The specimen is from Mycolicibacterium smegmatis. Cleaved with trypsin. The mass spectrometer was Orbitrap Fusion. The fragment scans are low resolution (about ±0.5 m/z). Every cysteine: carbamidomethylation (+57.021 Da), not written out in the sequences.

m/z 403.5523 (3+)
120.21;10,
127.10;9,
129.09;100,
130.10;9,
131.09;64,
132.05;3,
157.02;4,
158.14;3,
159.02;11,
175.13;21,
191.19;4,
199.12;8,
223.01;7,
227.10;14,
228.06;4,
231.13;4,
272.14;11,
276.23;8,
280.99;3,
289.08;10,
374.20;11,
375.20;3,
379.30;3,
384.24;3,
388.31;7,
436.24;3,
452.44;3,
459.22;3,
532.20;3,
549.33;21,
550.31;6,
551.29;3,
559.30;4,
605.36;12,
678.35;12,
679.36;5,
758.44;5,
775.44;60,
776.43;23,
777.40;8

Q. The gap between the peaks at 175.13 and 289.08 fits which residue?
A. Peak-to-peak difference 113.95; matches asparagine (N), residue mass 114.04.

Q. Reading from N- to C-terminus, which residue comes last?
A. Arginine (R).

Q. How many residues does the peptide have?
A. Number of residues: 10.

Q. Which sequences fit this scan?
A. SAFKPEFINR, very high, 99%

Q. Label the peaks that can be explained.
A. a2 = 131.09, y6 = 775.44, y6 M+1 = 776.43, y1 = 175.13, y4 = 549.33, y5 = 678.35, b2 = 159.02, y2-NH3 = 272.14, y2 = 289.08, Imm-F = 120.21, y6++ = 388.31, y4 M+1 = 550.31, y5 M+1 = 679.36, y1-H2O = 157.02, y6-H2O++ = 379.30, y3-H2O = 384.24

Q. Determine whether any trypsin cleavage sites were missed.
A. Count: 0.